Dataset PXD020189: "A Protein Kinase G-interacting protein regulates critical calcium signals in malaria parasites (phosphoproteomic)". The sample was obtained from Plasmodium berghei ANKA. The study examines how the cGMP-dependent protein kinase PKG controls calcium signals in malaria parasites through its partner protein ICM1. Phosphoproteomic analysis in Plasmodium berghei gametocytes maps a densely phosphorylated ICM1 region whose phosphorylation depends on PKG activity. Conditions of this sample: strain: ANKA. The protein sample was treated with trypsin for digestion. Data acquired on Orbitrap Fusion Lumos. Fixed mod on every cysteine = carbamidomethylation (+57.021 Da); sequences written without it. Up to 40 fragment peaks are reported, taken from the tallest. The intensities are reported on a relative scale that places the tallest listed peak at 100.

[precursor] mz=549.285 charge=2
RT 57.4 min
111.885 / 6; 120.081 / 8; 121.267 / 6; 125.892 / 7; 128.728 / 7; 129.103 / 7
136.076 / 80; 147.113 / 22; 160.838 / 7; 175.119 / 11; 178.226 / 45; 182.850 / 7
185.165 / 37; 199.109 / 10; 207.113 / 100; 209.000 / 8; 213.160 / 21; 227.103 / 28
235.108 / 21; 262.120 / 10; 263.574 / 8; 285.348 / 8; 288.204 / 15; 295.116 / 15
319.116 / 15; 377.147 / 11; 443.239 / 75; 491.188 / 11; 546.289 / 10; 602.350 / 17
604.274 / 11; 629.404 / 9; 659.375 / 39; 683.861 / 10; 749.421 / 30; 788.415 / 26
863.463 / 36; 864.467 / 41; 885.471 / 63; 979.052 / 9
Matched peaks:
147.113,y1
602.350,y5
749.421,y6
863.463,y7
235.108,b2
129.103,y1-H2O
207.113,a2
377.147,int(NFD)
491.188,int(NFDN)
120.081,imm(F)
136.076,imm(Y)
Potential peptides:
  AYNFDNIIK - firm
Modifications: none
Chemical formula: C51H76N12O15
Intensity explained: 38%
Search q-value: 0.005
Source protein: Osmiophilic body protein G377 (PBANKA_1463000, A0A509B231)
Protein positions: 22-30
Protein's organism: Plasmodium berghei
Observed mass: 1096.555 Da
Probable co-eluting peptide: VLPELEEIR/2 at m/z 549.31, with y1 175.119, b2 213.160, y2 288.204, y4 546.289, y5 659.375, y6 788.415, y7 885.471